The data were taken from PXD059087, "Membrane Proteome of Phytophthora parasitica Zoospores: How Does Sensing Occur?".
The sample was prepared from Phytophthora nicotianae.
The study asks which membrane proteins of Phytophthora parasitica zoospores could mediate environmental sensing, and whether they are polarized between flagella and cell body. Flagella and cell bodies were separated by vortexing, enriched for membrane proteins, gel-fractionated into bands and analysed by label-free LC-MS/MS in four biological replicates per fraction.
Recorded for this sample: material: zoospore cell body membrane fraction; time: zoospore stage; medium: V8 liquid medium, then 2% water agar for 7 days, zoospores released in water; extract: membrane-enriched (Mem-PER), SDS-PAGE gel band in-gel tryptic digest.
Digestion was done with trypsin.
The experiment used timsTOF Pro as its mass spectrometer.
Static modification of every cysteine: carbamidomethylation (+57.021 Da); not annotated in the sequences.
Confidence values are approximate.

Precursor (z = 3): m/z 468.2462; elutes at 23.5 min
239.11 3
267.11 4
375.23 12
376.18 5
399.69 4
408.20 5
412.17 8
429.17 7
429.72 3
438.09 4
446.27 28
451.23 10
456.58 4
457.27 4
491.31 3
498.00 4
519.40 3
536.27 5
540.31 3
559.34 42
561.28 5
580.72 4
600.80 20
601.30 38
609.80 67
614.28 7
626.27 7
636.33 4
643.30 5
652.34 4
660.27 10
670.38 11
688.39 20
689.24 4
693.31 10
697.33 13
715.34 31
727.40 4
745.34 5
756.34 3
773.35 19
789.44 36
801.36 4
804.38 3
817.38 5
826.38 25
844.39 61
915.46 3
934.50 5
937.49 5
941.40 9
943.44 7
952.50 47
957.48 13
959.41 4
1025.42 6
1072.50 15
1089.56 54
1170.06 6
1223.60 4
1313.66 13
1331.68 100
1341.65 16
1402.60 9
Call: ALEHYTELADLK - very strong, 99%
Modified residues: none | Theoretical neutral mass: 1401.7140 Da | Explained intensity: 73% | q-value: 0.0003 | Measured neutral mass: 1401.717 Da
What each peak is: [(375.23, "y3"), (446.27, "y4"), (559.34, "y5"), (688.39, "y6"), (789.44, "y7"), (952.50, "y8"), (1089.56, "y9"), (609.80, "y10^2"), (1331.68, "y11"), (451.23, "b4"), (715.34, "b6"), (844.39, "b7"), (957.48, "b8"), (670.38, "y6-H2O"), (934.50, "y8-H2O"), (536.27, "y9-H2O^2"), (600.80, "y10-H2O^2"), (601.30, "y10-NH3^2"), (1313.66, "y11-H2O"), (697.33, "b6-H2O"), (826.38, "b7-H2O"), (267.11, "int(EH)")]